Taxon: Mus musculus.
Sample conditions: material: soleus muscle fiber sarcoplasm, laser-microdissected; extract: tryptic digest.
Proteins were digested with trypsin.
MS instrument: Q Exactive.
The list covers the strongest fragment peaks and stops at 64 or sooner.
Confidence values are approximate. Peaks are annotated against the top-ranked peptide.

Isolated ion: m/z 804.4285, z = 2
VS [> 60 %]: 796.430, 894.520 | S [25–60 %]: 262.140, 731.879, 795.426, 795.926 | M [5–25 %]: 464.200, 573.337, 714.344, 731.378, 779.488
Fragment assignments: 262.140 [y2 +DK] | 464.200 [y4 +SD] | 714.344 [y6 +HL] | 779.488 [b6] | 894.520 [b7 +D] | 731.378 [b12^2] | 795.426 [prec-H2O^2] | 731.879 [b12^2 iso1] | 795.926 [prec-H2O^2 iso1] | 796.430 [prec-H2O^2 iso2]
Best hit: [Carbamidomethyl]-RKPLNIDHLSDDK
Assignment confidence: 0.30
Close rivals: none of these (0.70)
Observed mass: 1606.842 Da